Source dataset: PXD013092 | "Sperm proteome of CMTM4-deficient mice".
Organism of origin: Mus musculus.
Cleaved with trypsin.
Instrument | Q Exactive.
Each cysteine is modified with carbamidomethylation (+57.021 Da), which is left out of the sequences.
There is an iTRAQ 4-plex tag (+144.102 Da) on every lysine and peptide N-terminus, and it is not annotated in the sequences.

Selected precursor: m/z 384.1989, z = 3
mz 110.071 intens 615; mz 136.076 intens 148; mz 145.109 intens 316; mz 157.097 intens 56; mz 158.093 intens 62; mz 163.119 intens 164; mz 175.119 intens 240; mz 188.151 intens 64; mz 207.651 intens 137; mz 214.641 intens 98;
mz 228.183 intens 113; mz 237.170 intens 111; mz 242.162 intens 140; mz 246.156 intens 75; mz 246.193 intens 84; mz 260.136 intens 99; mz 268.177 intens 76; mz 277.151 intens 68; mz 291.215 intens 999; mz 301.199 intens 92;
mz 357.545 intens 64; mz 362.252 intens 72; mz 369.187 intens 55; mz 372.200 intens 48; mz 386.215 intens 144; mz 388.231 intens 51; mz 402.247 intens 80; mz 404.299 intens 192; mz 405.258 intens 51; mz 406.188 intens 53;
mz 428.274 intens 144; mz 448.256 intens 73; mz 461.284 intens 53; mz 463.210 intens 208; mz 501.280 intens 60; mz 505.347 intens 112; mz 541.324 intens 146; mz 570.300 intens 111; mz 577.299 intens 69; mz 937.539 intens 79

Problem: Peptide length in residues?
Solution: It contains 7 residues.

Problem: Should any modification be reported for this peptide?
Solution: Nope.

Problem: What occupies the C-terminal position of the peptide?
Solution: Lysine (K).

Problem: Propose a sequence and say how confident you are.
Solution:
1. TCGPYHK - 90%

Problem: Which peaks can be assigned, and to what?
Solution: 291.22 -> y1, 110.07 -> immonium H, 145.11 -> whole tag, 463.21 -> b3, 136.08 -> immonium Y, 428.27 -> y2, 214.64 -> y2^2, 246.16 -> b1, 406.19 -> b2